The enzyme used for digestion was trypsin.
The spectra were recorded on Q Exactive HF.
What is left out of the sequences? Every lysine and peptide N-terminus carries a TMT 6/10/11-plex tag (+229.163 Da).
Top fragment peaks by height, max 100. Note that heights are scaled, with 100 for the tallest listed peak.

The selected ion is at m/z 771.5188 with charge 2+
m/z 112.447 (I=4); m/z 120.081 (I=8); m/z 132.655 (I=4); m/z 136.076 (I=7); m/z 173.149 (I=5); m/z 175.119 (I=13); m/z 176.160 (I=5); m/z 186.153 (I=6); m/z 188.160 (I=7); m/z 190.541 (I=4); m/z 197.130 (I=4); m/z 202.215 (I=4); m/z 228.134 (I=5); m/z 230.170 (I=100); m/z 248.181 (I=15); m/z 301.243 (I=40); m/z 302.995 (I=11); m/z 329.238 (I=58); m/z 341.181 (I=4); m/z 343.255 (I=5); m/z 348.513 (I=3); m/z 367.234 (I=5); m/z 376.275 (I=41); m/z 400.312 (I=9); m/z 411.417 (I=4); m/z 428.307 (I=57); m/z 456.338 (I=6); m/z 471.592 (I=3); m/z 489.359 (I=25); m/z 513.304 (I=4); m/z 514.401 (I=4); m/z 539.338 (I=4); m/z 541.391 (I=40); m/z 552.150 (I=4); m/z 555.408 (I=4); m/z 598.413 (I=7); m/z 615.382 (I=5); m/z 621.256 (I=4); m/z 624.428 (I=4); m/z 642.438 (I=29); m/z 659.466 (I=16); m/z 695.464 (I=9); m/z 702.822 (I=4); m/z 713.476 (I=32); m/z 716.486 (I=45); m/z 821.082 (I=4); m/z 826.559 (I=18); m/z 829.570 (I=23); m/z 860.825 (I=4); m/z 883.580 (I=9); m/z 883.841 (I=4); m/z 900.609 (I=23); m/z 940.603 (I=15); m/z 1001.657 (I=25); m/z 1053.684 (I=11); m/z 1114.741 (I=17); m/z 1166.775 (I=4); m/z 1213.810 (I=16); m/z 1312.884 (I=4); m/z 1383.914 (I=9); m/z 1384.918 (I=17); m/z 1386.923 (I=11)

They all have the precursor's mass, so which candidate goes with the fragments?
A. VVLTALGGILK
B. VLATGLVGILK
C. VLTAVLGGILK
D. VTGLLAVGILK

The peptide is VVLTALGGILK (A). The counts of b and y ions that match are 19 for A, 9 for B, 13 for C and 11 for D.

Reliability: 0.99
Annotation: 228.13: int(LGG), 230.17: whole tag, 301.24: a1+, 329.24: b1+, 376.28: y1+, 400.31: a2+, 428.31: b2+, 489.36: y2+, 541.39: b3+, 624.43: b4-H2O+, 642.44: b4+, 659.47: y4+, 695.46: b5-H2O+, 713.48: b5+, 716.49: y5+, 826.56: b6+, 829.57: y6+, 883.58: b7+, 900.61: y7+, 940.60: b8+, 1001.66: y8+, 1053.68: b9+, 1114.74: y9+, 1166.78: b10+, 1213.81: y10+